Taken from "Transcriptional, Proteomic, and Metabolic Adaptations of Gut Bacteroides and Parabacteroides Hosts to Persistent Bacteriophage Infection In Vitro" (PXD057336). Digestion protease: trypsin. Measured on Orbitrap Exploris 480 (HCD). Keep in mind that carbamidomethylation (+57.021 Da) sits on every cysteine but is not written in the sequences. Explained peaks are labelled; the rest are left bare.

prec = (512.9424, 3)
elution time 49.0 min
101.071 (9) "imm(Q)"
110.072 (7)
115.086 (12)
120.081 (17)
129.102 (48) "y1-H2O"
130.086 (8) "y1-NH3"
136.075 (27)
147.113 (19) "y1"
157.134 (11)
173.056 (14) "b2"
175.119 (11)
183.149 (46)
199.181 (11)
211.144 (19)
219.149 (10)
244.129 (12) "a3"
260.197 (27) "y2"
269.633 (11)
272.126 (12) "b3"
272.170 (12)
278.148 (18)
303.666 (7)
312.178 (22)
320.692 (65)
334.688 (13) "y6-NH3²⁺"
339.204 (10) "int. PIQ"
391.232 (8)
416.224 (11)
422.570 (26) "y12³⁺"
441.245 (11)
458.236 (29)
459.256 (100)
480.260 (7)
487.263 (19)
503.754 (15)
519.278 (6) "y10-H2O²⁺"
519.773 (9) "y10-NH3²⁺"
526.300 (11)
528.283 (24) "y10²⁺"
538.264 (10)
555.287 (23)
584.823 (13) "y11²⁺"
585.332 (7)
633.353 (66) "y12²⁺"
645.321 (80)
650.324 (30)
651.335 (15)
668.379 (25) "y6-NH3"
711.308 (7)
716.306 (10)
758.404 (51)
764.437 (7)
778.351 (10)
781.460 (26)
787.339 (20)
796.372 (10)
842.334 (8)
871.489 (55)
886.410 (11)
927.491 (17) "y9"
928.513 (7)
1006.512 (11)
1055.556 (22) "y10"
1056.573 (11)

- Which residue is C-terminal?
  Lysine, symbol K.

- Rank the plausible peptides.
  DGVPIQGNARPGDLK [99%]
Probable second peptide in the scan: HFDGTTGAVYASPGR/3 at m/z 512.58, with 175.119 y1; 416.224 y4; 487.263 y5; 650.324 y6; 787.339 b8; 886.410 b9